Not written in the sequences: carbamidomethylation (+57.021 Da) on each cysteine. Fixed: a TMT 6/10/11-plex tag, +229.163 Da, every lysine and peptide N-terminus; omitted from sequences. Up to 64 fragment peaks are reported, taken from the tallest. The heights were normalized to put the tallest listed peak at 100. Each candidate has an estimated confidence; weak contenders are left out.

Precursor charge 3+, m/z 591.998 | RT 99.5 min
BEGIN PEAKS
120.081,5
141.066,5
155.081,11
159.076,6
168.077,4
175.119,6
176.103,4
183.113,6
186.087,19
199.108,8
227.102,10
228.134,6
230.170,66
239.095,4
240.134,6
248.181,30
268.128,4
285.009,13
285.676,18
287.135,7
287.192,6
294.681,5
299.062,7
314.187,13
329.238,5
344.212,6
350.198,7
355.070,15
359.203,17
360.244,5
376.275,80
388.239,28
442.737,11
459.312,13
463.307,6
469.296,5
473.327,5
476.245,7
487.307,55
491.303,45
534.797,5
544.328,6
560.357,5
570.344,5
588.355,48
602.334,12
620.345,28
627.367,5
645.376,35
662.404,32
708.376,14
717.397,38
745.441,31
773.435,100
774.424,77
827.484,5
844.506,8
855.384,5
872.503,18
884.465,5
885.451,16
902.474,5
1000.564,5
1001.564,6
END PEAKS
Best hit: GTVTGQVQGPEDK (very strong)
Calculated monoisotopic mass: 1772.9674 Da | Matched intensity: 78% | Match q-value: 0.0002 | Protein: Acylphosphatase-2 (ACYP2, P14621) | Protein's organism: Homo sapiens | Neutral mass: 1772.972 Da | Order taken from the database: none
Peaks accounted for: 376.275: y1 | 491.303: y2 | 620.345: y3 | 717.397: y4 | 359.203: y4++ | 774.424: y5 | 902.474: y6 | 287.192: b1 | 388.239: b2 | 487.307: b3 | 588.355: b4 | 645.376: b5 | 773.435: b6 | 872.503: b7 | 1000.564: b8 | 602.334: y3-H2O | 350.198: y4-H2O++ | 884.465: y6-H2O | 885.451: y6-NH3 | 442.737: y6-H2O++ | 469.296: b3-H2O | 570.344: b4-H2O | 627.367: b5-H2O | 360.244: a2 | 459.312: a3 | 560.357: a4 | 745.441: a6 | 844.506: a7 | 141.066: internal-TG-H2O | 155.081: internal-GP | 159.076: internal-TG | 186.087: internal-GQ | 199.108: internal-PE-CO | 227.102: internal-PE | 228.134: internal-QV | 287.135: internal-TGQ | 230.170: whole tag | 1001.564: b8 M+1

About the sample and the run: Source species: Homo sapiens. Recorded for this sample: material: lung tissue; clinical group: never-smoker lung adenocarcinoma without EGFR or ALK alteration; extract: tryptic peptides, high-pH reversed-phase fraction, global proteome; fraction: 4. Digestion of the proteins employed trypsin. Fragmentation by HCD; spectra measured on Q Exactive.